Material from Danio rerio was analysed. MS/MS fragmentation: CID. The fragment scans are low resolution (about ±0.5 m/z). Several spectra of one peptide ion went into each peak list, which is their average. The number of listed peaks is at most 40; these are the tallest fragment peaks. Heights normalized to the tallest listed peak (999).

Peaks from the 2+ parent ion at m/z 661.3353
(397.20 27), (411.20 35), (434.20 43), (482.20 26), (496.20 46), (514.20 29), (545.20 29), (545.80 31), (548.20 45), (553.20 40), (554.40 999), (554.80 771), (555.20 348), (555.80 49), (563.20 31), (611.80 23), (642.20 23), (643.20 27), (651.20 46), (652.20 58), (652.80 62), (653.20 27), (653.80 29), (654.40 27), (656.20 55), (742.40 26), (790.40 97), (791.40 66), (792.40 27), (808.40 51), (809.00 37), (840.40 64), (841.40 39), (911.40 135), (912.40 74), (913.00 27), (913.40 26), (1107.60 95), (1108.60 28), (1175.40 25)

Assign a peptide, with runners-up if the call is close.
- VDPVANYESLSK	0.99

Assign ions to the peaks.
* 434.20 = y4
* 563.20 = y5
* 840.40 = y7
* 911.40 = y8
* 1107.60 = y10
* 554.40 = y10++
* 611.80 = y11++
* 411.20 = b4
* 482.20 = b5
* 1175.40 = b11
* 742.40 = b7-NH3
* 841.40 = y7 iso1
* 912.40 = y8 iso1
* 1108.60 = y10 iso1

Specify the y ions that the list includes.
y4, y5, y7, y8, y10 and y11.

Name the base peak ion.
m/z 554.40 is y10++: the last 10 residues (PVANYESLSK), charge 2+.

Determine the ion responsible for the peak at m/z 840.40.
m/z 840.40 corresponds to y7, i.e. the last 7 residues (NYESLSK), charge 1+.

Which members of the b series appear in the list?
b4, b5 and b11.